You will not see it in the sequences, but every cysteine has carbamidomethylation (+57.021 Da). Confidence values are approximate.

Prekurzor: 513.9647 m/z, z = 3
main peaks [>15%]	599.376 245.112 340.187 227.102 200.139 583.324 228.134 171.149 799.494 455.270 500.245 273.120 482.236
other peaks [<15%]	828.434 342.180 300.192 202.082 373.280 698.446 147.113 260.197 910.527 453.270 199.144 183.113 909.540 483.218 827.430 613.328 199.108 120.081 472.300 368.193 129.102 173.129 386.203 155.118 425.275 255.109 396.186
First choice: NLNSAIQTVPEIIK
P(correct): 99%
Modified residues: none; Molecular formula: C68H118N18O22; Calculated mass: 1538.8668 Da; Mass error: +3.5 ppm; Intensity explained: 69%; Bond coverage: 10 of 13; Observed mass: 1538.872 Da
Fragment annotation: {"y1-18": 129.102, "y1": 147.113, "int. PE-28": 199.108, "a2": 200.139, "int. NS": 202.082, "int. PE": 227.102, "b2": 228.134, "int. NSA-18": 255.109, "y2": 260.197, "int. NSA": 273.120, "y5^2": 300.192, "int. PEI": 340.187, "b3": 342.180, "y3": 373.280, "int. LNSA": 386.203, "int. PEII": 453.270, "y8-18^2": 455.270, "b5-18": 482.236, "b5-17": 483.218, "b5": 500.245, "y5": 599.376, "b6": 613.328, "y6": 698.446, "y7": 799.494, "y8-18": 909.540, "y8-17": 910.527}

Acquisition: The study covers Anaerostipes caccae and Pseudoramibacter alactolyticus. The sample: material: cells; time: mid-exponential phase. Proteolysis was carried out with trypsin. Which instrument and fragmentation? Q Exactive and HCD.